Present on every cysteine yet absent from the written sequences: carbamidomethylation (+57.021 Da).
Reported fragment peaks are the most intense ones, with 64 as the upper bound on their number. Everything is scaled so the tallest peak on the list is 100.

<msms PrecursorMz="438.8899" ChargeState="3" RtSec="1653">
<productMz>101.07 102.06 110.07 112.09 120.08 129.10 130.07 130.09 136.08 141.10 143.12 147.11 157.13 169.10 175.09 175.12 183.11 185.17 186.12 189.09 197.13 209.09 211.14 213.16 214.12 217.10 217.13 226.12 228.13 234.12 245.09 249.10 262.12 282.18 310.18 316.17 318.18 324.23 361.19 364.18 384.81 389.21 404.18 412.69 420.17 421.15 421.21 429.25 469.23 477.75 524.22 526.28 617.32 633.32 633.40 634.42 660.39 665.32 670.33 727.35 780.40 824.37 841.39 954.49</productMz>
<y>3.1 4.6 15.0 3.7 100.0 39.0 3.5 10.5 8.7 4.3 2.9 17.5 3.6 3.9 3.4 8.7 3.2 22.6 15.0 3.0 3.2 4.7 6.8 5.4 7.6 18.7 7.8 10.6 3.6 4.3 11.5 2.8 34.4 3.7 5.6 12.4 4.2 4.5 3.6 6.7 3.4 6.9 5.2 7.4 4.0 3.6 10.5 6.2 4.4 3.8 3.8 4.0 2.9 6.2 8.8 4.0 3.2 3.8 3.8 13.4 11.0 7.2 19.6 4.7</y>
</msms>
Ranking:
  FNVINGGSHAGNK (very strong, 99%)
Elemental formula: C56H87N19O18
Precursor mass error: +0.2 ppm
Bond coverage: 9 of 12
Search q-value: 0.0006
Observed mass: 1313.648 Da
Order not shown by the fragments: F1-N2, G7-S8, G11-N12
Ions assigned: {"120.08": "imm. F", "129.10": "y1-H2O", "262.12": "b2", "185.17": "int. VI-CO", "841.39": "y9", "147.11": "y1", "186.12": "int. NV-CO", "110.07": "imm. H", "727.35": "y8", "245.09": "b2-NH3", "130.09": "y1-NH3", "421.21": "y9++", "214.12": "int. NV", "412.69": "y9-NH3++", "824.37": "y9-NH3", "389.21": "y4", "364.18": "y8++", "213.16": "int. VI", "954.49": "y10", "469.23": "y10-NH3++", "234.12": "a2", "318.18": "y3", "526.28": "y5", "477.75": "y10++", "670.33": "y7", "228.13": "int. IN", "361.19": "b3"}

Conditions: This one is from Homo sapiens. Conditions of this sample: time: 7 h; method: label-free. Digest: trypsin. Dissociation method: HCD.